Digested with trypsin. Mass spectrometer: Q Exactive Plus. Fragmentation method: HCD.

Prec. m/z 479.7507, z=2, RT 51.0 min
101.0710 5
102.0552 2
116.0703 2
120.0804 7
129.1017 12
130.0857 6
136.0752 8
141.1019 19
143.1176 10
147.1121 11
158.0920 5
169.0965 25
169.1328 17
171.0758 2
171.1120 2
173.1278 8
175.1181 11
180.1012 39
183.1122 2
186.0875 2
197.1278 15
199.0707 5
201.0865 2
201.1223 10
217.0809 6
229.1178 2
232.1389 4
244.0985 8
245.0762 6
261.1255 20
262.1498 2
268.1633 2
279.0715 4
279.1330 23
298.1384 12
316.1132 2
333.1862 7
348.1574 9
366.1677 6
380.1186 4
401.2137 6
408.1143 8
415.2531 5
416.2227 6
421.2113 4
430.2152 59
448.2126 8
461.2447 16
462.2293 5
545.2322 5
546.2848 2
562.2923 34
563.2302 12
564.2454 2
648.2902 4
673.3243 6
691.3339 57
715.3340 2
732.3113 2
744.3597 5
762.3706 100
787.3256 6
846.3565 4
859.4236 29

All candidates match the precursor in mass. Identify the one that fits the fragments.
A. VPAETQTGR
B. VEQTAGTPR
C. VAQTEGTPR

VPAETQTGR, choice A. Matched b and y ions: 11 for A, 4 for B and 4 for C.

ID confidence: 99%
Explained peaks:
ion	m/z
imm(Q)	101.0710
imm(E)	102.0552
internal PA-CO	141.1019
y1-NH3	158.0920
internal PA	169.0965
a2	169.1328
y1	175.1181
b2	197.1278
internal AE	201.0865
y2	232.1389
b3	268.1633
internal PAE	298.1384
y3	333.1862
y8-H2O²⁺	421.2113
y8²⁺	430.2152
y4	461.2447
y5	562.2923
y6-H2O	673.3243
y6	691.3339
y7-H2O	744.3597
y7	762.3706
y8	859.4236